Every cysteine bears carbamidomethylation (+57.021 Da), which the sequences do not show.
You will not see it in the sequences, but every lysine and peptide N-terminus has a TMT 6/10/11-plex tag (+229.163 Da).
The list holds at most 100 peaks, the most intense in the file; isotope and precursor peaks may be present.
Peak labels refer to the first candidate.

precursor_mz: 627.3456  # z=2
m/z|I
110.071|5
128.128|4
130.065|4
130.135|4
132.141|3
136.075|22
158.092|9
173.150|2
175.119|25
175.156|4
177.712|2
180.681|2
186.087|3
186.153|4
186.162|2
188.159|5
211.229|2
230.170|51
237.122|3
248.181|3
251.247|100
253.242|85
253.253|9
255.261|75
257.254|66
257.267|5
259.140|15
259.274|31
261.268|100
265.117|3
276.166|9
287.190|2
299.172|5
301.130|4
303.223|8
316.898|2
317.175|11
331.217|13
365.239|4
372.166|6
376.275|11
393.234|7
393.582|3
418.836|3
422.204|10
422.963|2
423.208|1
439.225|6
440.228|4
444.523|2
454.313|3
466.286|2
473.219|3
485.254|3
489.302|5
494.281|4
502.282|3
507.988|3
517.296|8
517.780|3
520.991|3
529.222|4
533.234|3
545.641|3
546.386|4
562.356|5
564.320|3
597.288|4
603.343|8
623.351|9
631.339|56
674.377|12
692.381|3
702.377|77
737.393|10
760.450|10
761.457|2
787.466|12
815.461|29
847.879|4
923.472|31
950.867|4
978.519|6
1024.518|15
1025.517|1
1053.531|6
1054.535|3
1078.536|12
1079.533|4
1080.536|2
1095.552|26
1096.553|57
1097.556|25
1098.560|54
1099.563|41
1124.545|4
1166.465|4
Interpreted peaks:
y1	175.119
y2	276.166
y3	439.225
y5	623.351
y6	737.393
y7	923.472
b1	331.217
b2	517.296
b3	631.339
b4	702.377
b5	815.461
b6	978.519
y1-NH3	158.092
y2-NH3	259.140
y3-NH3	422.204
a1	303.223
a2	489.302
a3	603.343
a4	674.377
a5	787.466
internal NAI	299.172
internal WNA	372.166
imm Y	136.075
tag ion	230.170
reporter ion	128.128
reporter ion	130.135
y3-NH3 isotope	423.208
y3 isotope	440.228
Best candidate: TWNAIYTR (prob. 0.99)
Modified residues: only the fixed ones
Calculated mass: 1252.6767 Da
Explained intensity: 34%
Cleavages seen: 7 of 7
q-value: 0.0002
Source protein: phenylalanine 4-monooxygenase (MGAL_10B034355, A0A8B6G0G5)
Stretches of unproven order: none

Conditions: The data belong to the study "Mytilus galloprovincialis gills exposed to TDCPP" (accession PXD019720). Taxon: Mytilus galloprovincialis. Sample conditions: run type: fraction series; material: gills; mixed conditions: control, solvent control (acetone) and TDCPP 10 µg/L at 7 and 28 days; extract: high pH reversed-phase peptide fraction; fraction: fraction 7. enzyme=trypsin. The experiment used LTQ Orbitrap Elite as its mass spectrometer.